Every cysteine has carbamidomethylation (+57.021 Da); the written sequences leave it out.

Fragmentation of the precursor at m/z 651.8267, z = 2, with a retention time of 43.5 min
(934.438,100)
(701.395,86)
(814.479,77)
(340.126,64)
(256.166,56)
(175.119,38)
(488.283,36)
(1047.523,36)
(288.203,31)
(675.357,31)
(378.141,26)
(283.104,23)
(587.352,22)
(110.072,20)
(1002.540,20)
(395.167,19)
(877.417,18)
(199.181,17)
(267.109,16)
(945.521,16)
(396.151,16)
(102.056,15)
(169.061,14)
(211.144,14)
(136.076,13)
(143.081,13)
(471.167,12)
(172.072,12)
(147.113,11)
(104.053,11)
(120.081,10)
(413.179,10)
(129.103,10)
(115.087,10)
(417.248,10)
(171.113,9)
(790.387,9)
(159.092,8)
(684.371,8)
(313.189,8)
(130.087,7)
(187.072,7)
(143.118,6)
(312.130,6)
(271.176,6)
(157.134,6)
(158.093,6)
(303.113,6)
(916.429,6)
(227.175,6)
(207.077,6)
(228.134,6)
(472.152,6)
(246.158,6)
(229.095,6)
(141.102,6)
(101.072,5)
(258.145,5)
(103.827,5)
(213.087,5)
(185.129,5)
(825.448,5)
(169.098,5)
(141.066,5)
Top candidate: EGNGMINVAELR
Match probability: 0.99
Mods: none
Formula: C53H91N17O19S
Calculated mass: 1301.6398 Da
Mass error: -0.7 ppm
Share of listed intensity explained: 50%
Bond coverage: 10 of 11
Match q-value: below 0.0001
Precursor neutral mass: 1301.639 Da
Order not fixed by the main ion series: E1-G2
Peak assignments:
175.119: y1
288.203: y2
417.248: y3
488.283: y4
587.352: y5
701.395: y6
814.479: y7
945.521: y8
1002.540: y9
187.072: b2
158.093: y1-NH3
271.176: y2-NH3
684.371: y6-NH3
169.061: b2-H2O
283.104: b3-H2O
340.126: b4-H2O
471.167: b5-H2O
472.152: b5-NH3
102.056: a1
143.118: int(VA-CO)
171.113: int(VA)
172.072: int(GN)
228.134: int(IN)
229.095: int(GNG)
303.113: int(NGM)
104.053: M immonium
Probable second peptide in the scan: AAIIGSDGSVWAR, 2+, precursor 651.85. Ions: b2 143.081, y2 246.158, b3 256.166, y6 675.357, y7 790.387, y8 877.417, y9 934.438, y10 1047.523

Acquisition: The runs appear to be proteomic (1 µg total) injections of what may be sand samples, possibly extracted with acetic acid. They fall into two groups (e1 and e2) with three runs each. The protease used was trypsin. Fragmentation type: HCD.